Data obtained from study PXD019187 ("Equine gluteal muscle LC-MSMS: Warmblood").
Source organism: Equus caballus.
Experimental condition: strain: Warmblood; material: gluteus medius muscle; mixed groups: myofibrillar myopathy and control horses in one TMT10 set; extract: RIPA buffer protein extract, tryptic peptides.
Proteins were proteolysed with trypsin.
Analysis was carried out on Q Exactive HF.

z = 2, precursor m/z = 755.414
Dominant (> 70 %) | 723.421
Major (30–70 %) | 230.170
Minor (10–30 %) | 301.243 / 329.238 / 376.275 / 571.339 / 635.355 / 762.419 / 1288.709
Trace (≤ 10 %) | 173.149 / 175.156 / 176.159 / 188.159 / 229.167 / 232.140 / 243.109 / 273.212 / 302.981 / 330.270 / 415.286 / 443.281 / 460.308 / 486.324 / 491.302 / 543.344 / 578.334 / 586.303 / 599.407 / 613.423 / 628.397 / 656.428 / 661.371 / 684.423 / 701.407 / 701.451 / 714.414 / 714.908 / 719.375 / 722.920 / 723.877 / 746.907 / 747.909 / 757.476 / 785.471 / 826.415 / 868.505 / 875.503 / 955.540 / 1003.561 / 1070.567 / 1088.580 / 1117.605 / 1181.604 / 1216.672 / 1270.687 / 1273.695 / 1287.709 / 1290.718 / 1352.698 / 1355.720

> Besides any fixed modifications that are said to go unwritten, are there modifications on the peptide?
Yes, as follows: a TMT 6/10/11-plex tag on the N-terminus, oxidation on M6 and a TMT 6/10/11-plex tag on K9.

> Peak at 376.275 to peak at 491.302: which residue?
The gap amounts to 115.027; the matching residue is aspartate (D) at residue mass 115.027.

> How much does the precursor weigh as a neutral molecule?
The m/z less the proton mass (1.00728), all multiplied by 2, is 1508.813 Da.

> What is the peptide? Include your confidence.
[TMT6plex]-VNQITM[Oxidation]SDK[TMT6plex]
Chance of being right: 0.99

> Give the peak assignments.
y1+ = 376.275, y2+ = 491.302, y3+ = 578.334, y5+ = 826.415, y8+ = 1181.604, b1+ = 329.238, b2+ = 443.281, b3+ = 571.339, b4+ = 684.423, b5+ = 785.471, y4-CH4SO+ = 661.371, y5-CH4SO+ = 762.419, y6-CH4SO+ = 875.503, y7-CH4SO+ = 1003.561, y8-CH4SO+ = 1117.605, b6-CH4SO+ = 868.505, b7-CH4SO+ = 955.540, b8-CH4SO+ = 1070.567, a1+ = 301.243, a2+ = 415.286, a3+ = 543.344, a4+ = 656.428, a5+ = 757.476, precursor-CH4SO++ = 723.421, precursor-NH3++ = 746.907, tag ion = 230.170

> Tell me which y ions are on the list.
y1, y2, y3, y5 and y8.

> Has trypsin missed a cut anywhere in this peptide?
No missed sites.

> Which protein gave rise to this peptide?
Nebulin (NEB, F6U1P4), residues 1770 to 1778.

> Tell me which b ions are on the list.
b1, b2, b3, b4 and b5.